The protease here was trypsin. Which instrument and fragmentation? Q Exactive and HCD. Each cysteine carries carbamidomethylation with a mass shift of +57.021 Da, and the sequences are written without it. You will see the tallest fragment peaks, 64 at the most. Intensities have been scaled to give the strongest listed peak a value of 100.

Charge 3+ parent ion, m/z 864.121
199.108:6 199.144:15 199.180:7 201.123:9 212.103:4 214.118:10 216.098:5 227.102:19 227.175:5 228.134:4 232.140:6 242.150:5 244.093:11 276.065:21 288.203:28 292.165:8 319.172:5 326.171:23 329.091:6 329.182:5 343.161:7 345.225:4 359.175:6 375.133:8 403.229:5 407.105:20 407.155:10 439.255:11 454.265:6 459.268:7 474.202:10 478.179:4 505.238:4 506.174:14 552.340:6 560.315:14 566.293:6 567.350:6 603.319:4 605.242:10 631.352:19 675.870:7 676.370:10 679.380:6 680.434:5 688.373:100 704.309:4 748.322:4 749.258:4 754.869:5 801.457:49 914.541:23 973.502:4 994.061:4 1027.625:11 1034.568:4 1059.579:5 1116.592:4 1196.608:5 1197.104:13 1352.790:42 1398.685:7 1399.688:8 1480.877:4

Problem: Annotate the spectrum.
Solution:
232.140 → y2+ +GR
345.225 → y3+ +I
459.268 → y4+ +N
560.315 → y5+ +T
631.352 → y6+ +A
688.373 → y7+ +G
801.457 → y8+ +I
914.541 → y9+ +L
1027.625 → y10+ +L
1352.790 → y13+ +PEV
1480.877 → y14+ +K
1116.592 → y20++
1196.608 → y21++ +C
199.144 → b2+ +VV
359.175 → b3+ +C
474.202 → b4+ +D
605.242 → b5+ +M
704.309 → b6+ +V
199.108 → int(PE-CO)
199.180 → int(LL-CO)
214.118 → int(VN)
216.098 → int(TN)
227.102 → int(PE)
227.175 → int(LL)
228.134 → int(NI)
242.150 → int(IGA)
244.093 → int(NE)
276.065 → int(CD)
292.165 → int(YK)
326.171 → int(PEV)
343.161 → int(VNE)
375.133 → int(VCD)
407.105 → int(CDM)
407.155 → int(NEY)
439.255 → int(PEVL)
454.265 → int(KPEV)
506.174 → int(VCDM)
552.340 → int(PEVLL)
1197.104 → y21++ isotope

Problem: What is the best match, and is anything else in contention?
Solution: {"VVCDMVNEYKPEVLLIGATNIGR": 0.99}
Probable co-eluting peptide: TVQGCFNQLLYDIR [z=2] - b2+ 201.123, y2+ 288.203, b3+ 329.182, y3+ 403.229, y4+ 566.293, y5+ 679.380, y8+ 1034.568, y11+ 1398.685